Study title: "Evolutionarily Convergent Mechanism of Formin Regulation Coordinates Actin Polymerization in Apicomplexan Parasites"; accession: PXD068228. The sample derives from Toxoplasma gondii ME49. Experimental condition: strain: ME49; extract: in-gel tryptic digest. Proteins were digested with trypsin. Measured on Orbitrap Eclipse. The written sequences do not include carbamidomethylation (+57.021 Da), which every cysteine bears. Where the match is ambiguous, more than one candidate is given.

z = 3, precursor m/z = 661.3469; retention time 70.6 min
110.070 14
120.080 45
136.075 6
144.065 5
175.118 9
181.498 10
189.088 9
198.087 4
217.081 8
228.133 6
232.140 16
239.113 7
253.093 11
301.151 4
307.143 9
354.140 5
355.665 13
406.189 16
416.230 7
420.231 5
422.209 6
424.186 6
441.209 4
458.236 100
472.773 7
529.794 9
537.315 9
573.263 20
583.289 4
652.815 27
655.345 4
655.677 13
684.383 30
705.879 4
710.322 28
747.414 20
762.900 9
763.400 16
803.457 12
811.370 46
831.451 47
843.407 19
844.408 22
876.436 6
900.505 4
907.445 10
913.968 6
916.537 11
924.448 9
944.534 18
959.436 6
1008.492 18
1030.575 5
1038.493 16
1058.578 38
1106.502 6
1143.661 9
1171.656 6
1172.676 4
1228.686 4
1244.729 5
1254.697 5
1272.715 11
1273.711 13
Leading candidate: RPPSVFFINITHDPEGR
Certainty: almost certain
PTMs: none | Calculated mass: 1981.0170 Da | Precursor error: +0.9 ppm | Intensity explained: 73% | Protein: Uncharacterized protein (TGME49_232130, A0A125YLA3) | Position in protein: 239-255 | Taxon: Toxoplasma gondii | Observed mass: 1981.019 Da | Order not fixed by the main ion series: R1-V5, P14-E15
Interpreted peaks: 175.12 = y1, 232.14 = y2, 458.24 = y4, 573.26 = y5, 710.32 = y6, 355.67 = y6^2, 811.37 = y7, 406.19 = y7^2, 924.45 = y8, 1038.49 = y9, 537.32 = b5, 684.38 = b6, 831.45 = b7, 416.23 = b7^2, 944.53 = b8, 472.77 = b8^2, 1058.58 = b9, 529.79 = b9^2, 1171.66 = b10, 1272.72 = b11, 762.90 = b13^2, 441.21 = y4-NH3, 420.23 = b4-H2O, 1254.70 = b11-H2O, 803.46 = a7, 916.54 = a8, 1143.66 = a10, 655.35 = precursor-H2O^3, 655.68 = precursor-NH3^3, 228.13 = int. IN, 239.11 = int. TH, 253.09 = int. HD, 354.14 = int. THD, 110.07 = imm H, 120.08 = imm F, 763.40 = b13^2+i, 1273.71 = b11+i